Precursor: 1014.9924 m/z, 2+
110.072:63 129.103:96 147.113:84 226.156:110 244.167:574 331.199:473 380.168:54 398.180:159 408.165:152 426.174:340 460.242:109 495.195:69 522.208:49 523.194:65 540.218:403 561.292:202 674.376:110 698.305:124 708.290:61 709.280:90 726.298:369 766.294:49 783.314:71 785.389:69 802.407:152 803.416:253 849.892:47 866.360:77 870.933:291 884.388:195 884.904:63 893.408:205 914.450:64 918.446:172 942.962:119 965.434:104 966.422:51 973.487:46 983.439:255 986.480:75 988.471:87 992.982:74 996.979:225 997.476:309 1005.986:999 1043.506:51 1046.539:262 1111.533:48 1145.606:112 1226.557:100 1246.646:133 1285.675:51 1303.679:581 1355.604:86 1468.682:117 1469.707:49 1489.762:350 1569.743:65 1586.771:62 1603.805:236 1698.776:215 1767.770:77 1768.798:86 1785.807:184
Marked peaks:
147.113,y(1)
244.167,y(2)
331.199,y(3)
460.242,y(4)
561.292,y(5)
674.376,y(6)
803.416,y(7)
918.446,y(8)
1046.539,y(9)
1145.606,y(10)
1246.646,y(11)
1303.679,y(12)
1489.762,y(13)
1603.805,y(14)
802.407,y(14)++
870.933,y(15)++
914.450,y(16)++
942.962,y(17)++
986.480,y(18)++
426.174,b(5)
540.218,b(6)
726.298,b(7)
783.314,b(8)
983.439,b(10)
1111.533,b(11)
1226.557,b(12)
1355.604,b(13)
1468.682,b(14)
1569.743,b(15)
1698.776,b(16)
849.892,b(16)++
1785.807,b(17)
893.408,b(17)++
129.103,y(1)-H2O
226.156,y(2)-H2O
1285.675,y(12)-H2O
1586.771,y(14)-NH3
408.165,b(5)-H2O
522.208,b(6)-H2O
523.194,b(6)-NH3
708.290,b(7)-H2O
766.294,b(8)-NH3
866.360,b(9)-H2O
965.434,b(10)-H2O
1768.798,b(17)-NH3
884.904,b(17)-NH3++
398.180,a(5)
698.305,a(7)
1005.986,precursor-H2O++
110.072,immonium H
Best match: GSGSHNWGTVKDELTESPK
Confidence in the match: very strong
Elemental formula: C86H133N25O32 | Mass error: +7.6 ppm | Protein match: SERPINE1 mRNA-binding protein 1 (SERBP1, Q8NC51) | Protein's organism: Homo sapiens | Precursor neutral mass: 2027.970 Da

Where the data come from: The specimen is from Homo sapiens. Frag. method: HCD.